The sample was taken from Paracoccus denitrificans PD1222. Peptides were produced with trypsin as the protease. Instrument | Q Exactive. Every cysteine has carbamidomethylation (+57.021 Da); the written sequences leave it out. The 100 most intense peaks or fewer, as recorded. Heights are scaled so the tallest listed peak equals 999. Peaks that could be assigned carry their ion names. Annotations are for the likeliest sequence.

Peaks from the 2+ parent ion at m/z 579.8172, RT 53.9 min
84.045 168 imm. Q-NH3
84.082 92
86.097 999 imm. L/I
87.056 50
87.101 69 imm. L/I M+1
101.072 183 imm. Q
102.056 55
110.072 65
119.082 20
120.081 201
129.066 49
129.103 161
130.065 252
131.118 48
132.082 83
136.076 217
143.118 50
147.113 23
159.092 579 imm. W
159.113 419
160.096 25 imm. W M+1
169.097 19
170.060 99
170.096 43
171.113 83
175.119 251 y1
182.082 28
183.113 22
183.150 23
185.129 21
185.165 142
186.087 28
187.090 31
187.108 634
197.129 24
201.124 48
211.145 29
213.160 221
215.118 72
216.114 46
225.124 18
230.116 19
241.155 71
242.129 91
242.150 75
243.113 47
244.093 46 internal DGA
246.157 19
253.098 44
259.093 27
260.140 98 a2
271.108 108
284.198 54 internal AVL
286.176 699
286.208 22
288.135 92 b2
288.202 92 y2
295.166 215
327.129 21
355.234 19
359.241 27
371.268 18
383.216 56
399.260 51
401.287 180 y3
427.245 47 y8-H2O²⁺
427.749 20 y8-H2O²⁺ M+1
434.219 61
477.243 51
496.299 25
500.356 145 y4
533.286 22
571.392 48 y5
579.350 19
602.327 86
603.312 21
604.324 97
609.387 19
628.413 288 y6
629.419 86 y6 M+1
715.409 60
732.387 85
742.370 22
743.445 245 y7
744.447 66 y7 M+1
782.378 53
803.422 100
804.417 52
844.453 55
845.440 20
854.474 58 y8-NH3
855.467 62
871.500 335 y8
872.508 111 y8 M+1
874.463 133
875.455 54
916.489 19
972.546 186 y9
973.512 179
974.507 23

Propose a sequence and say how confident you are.
WTQDGAVLIR (0.99)

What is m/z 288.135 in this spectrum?
The ion b2 gives the peak at m/z 288.135; it corresponds to the first 2 residues (WT), charge 1+.

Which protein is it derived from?
Class I peptide chain release factor (Pden_0636, A1AZQ4), residues 65 to 74.

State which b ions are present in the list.
b2.